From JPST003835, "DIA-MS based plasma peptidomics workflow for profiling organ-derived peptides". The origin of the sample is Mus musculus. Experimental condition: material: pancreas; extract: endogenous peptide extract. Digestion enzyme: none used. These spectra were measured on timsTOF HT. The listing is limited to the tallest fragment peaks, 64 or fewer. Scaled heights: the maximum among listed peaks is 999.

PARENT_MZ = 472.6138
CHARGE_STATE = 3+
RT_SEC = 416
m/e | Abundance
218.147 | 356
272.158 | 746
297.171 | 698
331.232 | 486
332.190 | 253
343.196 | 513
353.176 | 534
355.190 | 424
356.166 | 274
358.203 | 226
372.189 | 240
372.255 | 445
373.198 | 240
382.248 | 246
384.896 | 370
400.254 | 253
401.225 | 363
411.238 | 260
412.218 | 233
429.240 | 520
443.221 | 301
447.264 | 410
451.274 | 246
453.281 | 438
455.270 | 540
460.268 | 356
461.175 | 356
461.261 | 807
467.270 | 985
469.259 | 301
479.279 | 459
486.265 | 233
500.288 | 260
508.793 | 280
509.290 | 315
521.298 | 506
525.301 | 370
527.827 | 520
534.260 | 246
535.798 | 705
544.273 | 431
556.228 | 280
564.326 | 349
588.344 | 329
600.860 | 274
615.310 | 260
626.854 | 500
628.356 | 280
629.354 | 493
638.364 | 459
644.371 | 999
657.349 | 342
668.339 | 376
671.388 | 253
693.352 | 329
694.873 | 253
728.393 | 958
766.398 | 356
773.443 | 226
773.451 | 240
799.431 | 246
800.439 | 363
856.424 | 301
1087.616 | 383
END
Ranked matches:
  KSLAAATGKQELAK, 99%
Mods: none
Elemental formula: C61H110N18O20
Calculated monoisotopic mass: 1414.8144 Da
Mass error: +3.7 ppm
Bonds covered: 9 of 13
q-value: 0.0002
Observed mass: 1414.820 Da
Order not fixed by the main ion series: A5-T7, G8-K9, A13-K14
Fragment annotation: y2+ (218.147), y3+ (331.232), int SLAA (343.196), b4-H2O+ (382.248), b4+ (400.254), y8-NH3++ (429.240), b5-H2O+ (453.281), y4+ (460.268), y10++ (508.793), y10++ 13C (509.290), b6-NH3+ (525.301), y11-NH3++ (535.798), y5+ (588.344), y12++ (600.860), b13-NH3++ (626.854), y13++ (644.371), y7+ (773.451), y11+ (1087.616)